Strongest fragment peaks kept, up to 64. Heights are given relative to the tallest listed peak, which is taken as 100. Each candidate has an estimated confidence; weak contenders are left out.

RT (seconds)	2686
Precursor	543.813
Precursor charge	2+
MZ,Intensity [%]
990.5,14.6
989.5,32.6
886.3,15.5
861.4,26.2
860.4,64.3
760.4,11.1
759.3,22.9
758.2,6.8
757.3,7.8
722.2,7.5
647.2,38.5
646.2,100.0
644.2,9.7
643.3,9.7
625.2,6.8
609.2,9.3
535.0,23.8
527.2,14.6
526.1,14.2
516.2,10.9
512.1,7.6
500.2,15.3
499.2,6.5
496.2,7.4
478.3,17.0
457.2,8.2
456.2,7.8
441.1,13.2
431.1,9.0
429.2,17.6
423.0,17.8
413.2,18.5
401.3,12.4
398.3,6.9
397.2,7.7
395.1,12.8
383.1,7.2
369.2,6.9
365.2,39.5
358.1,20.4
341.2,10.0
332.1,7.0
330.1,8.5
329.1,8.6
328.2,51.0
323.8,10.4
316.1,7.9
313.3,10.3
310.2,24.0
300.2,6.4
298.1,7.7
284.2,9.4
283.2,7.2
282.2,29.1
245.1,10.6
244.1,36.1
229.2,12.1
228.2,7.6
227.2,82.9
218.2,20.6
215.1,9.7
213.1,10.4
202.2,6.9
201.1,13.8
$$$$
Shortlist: {"PETLPAIFAK": "high, 99%"}
Mods: none | Chemical formula: C52H83N11O14 | Calculated mass: 1085.6121 Da | Bond coverage: 7 of 9 | From protein: Uncharacterized protein YxjH (yxjH, P42319) | Position in protein: 221-230 | Protein's organism: Bacillus subtilis | Measured neutral mass: 1085.611 Da | Cleavage: one end was not made by the enzyme | Order not fixed by the main ion series: P5-A6, A9-K10
Assigned peaks: y2 (218.2) | y3 (365.2) | y4 (478.3) | y6 (646.2) | y6^2+ (323.8) | y7 (759.3) | y8 (860.4) | y8^2+ (431.1) | y9 (989.5) | b2 (227.2) | b3 (328.2) | b4 (441.1) | b6 (609.2) | b7 (722.2) | y2-17 (201.1) | b3-18 (310.2) | a3 (300.2) | a4 (413.2) | p-18^2+ (535.0) | y6 iso1 (647.2) | y7 iso1 (760.4) | y8 iso1 (861.4) | y9 iso1 (990.5)

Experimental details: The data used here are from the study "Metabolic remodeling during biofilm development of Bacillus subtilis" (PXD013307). Material from Bacillus subtilis subsp. subtilis NCIB 3610 = ATCC 6051 = DSM 10 was analysed. Sample details: strain: NCIB 3610; material: pellicle biofilm cells; time: 32 h. Digested with trypsin. Which fragmentation method? HCD. MS2 resolution: low (0.5 m/z tolerance).